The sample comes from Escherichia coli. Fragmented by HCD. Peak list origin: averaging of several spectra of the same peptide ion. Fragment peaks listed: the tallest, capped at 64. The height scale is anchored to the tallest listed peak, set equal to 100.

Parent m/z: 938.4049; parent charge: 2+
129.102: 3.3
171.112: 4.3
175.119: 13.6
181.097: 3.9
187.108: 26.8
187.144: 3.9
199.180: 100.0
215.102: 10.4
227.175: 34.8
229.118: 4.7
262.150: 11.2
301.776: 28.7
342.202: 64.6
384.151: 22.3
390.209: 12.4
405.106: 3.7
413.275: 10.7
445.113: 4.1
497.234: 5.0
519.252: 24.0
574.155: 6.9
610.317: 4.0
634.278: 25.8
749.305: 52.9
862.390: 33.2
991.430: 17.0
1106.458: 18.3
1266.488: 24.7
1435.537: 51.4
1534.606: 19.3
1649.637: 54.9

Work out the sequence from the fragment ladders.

A precursor at m/z 938.4049 with charge 2+ means a neutral mass of 1874.795 Da.

y-ion ladder, read starting at the C-terminus, from H2O plus a proton (19.018):
y1 175.119: +156.101 = R
y2 262.150: +87.031 = S
y3 390.209: +128.059 = Q
y4 519.252: +129.043 = E
y5 634.278: +115.026 = D
y6 749.305: +115.027 = D
y7 862.390: +113.085 = L/I
y8 991.430: +129.040 = E
y9 1106.458: +115.028 = D
y(n) 1266.488: +160.030 = perhaps C + G (order unknown)
y(n) 1534.606: +268.118 = perhaps H + M (order unknown)
y(n) 1649.637: +115.031 = D
What is left from the last y ion to MH+: 226.17 = maybe L/I + L/I

b series, read from the N-terminus, beginning at a proton (1.007):
b2 227.175: +226.168 = maybe L/I + L/I
b3 342.202: +115.027 = D
b5 610.317: +268.115 = perhaps H + M (order unknown)

What the steps support is {226.168}D{268.115}{160.030}DELDDEQSR; they leave the rest open. Any L could be I.

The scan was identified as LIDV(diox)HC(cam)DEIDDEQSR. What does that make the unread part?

226.168 Da is LI, whose residues add up to 226.168.
268.115 Da is V(diox)H, whose residues add up to 268.117.
160.030 Da is C(cam), whose residues add up to 160.031.
The peptide's calculated mass is 1874.795 Da.

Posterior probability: 0.99
Explained peaks:
175.119,y1
199.180,a2
227.175,b2
229.118,internal ID
262.150,y2
342.202,b3
384.151,internal DV(diox)H
390.209,y3
405.106,internal C(cam)DE
497.234,internal IDV(diox)H
519.252,y4
610.317,b5
634.278,y5
749.305,y6
862.390,y7
991.430,y8
1106.458,y9
1266.488,y10
1534.606,y12
1649.637,y13